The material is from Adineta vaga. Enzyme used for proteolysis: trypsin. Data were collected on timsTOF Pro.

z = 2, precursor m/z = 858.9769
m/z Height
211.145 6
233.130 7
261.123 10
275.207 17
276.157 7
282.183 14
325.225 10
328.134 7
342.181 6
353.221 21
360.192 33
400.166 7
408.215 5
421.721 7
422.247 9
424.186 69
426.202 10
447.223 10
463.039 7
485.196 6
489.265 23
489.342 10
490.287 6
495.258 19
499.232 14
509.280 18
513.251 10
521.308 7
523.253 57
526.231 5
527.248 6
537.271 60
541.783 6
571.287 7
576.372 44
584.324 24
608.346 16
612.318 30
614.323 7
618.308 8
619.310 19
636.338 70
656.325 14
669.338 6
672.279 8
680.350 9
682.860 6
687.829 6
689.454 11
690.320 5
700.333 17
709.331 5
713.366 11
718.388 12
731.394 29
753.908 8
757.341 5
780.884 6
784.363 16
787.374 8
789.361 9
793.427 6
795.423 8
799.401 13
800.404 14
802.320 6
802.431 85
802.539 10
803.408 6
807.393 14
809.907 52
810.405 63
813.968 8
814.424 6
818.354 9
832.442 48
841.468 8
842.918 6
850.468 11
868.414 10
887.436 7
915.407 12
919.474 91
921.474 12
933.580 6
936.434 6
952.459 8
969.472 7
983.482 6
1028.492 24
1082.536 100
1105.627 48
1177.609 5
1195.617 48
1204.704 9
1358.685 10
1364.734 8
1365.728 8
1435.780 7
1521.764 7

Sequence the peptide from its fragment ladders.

Since the precursor at m/z 858.9769 has charge 2+, its neutral mass is 1715.939 Da.

y ions: C-terminus first, starting mass water plus a proton (19.018):
y2 275.207: +256.189 = possibly K + K
y4 489.342: +214.135 = a gap that could be L/I + T
y5 576.372: +87.030 = S
y6 689.454: +113.082 = L/I
y7 802.539: +113.085 = L/I
y8 933.580: +131.041 = M
y10 1105.627: +172.047 = a gap that could be D + G
y11 1204.704: +99.077 = V
y12 1364.734: +160.030 = C(+57.02)
y13 1435.780: +71.046 = A
Delta mass, final y ion to intact peptide (MH+): 281.17 = unidentified residues

Reading the b ions from the N-terminus, with a proton (1.007) as the start:
b2 211.145: +210.138 = a gap that could be L/I + P
b3 282.183: +71.038 = A
b4 353.221: +71.038 = A
b5 513.251: +160.030 = C(+57.02)
b6 612.318: +99.067 = V
b7 669.338: +57.020 = G
b8 784.363: +115.025 = D
b9 915.407: +131.044 = M
b10 1028.492: +113.085 = L/I

These singly charged ions give only part of the sequence: <gap 210.138>AAC(cam)VGDMLLS<gap 214.135><gap 256.189>. Leu and Ile weigh the same, so both are written L.

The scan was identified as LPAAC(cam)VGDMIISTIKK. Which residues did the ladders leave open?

- LP: calculated 210.137, observed 210.138
- TI: calculated 214.132, observed 214.135
- KK: calculated 256.190, observed 256.189
Calculated mass 1715.931 Da; observed 1715.939 Da.

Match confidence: 0.99
Fragment annotation:
- y15^2+, 802.431
- y10, 1105.627
- y5, 576.372
- b6, 612.318
- b10, 1028.492
- a6, 584.324
- b4, 353.221
- y2, 275.207
- b8, 784.363
- b3, 282.183
- internal-PAAC(cam)V, 499.232
- b9, 915.407
- y13^2+, 718.388
- y6, 689.454
- precursor-17^2+, 850.468
- y7, 802.539
- a4, 325.225
- y4, 489.342
- b5, 513.251
- y11, 1204.704
- y12 13C, 1365.728
- y12, 1364.734
- y14^2+, 753.908
- internal-PAAC(cam), 400.166
- y13, 1435.780
- b2, 211.145
- y12^2+, 682.860
- b7, 669.338
- y8, 933.580
- y15-18^2+, 793.427